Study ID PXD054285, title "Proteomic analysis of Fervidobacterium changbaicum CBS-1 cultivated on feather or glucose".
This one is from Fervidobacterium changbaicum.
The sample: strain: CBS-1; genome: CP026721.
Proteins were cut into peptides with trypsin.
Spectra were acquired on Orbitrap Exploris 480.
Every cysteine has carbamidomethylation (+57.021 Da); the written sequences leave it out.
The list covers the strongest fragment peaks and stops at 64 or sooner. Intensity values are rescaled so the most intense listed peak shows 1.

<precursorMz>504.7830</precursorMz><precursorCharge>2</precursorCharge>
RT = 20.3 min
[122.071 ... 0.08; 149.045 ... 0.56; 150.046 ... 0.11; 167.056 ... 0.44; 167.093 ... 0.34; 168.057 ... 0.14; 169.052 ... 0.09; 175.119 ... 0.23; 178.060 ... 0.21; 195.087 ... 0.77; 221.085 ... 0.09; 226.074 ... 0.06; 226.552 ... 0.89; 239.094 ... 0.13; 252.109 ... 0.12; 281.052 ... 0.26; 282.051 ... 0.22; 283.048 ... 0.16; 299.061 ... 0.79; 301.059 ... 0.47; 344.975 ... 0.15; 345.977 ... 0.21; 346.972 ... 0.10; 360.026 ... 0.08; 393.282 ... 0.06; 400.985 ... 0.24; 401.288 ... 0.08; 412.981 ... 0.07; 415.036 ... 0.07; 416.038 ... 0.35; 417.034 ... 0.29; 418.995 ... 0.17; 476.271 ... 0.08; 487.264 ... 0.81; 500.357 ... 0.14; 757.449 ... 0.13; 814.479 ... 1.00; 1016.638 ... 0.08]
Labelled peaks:
175.119: y1
401.288: y3
757.449: y6
252.109: b2
Leading candidate: NHLENLLR (80%)